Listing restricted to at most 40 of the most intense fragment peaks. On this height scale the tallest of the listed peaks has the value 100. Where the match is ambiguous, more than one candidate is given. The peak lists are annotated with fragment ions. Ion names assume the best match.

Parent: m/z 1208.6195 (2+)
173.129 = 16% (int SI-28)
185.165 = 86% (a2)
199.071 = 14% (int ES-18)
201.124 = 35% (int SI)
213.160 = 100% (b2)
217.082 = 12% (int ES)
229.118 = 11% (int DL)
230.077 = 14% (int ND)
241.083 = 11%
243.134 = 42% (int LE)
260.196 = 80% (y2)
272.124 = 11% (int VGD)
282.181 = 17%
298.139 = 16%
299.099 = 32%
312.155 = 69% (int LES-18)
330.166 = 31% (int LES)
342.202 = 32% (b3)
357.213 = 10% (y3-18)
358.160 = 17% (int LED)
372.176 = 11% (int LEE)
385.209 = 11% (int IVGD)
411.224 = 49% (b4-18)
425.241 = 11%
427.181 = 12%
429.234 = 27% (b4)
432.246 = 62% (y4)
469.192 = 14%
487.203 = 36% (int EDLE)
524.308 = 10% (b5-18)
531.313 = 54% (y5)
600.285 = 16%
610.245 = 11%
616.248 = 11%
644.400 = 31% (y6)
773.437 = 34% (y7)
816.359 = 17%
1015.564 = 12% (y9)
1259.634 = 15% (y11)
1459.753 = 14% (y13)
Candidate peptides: {"VLESINDSVSLEDLEEIVGDIK": 0.99}
Formula: C104H174N24O41
Monoisotopic mass: 2415.2268 Da
Precursor mass error: -1.0 ppm
Share of listed intensity explained: 85%
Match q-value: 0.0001
Taxon: Saccharomyces cerevisiae
Observed mass: 2415.224 Da
Order not fixed by the main ion series: V1-L2, I5-V9, S10-L11, E12-D13, L14-E15, G19-D20, I21-K22

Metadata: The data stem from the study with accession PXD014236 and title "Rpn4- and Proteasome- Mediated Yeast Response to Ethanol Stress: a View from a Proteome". Sample: Saccharomyces cerevisiae. The sample: medium: YPD. Digested with trypsin. Analysis was carried out on Q Exactive HF.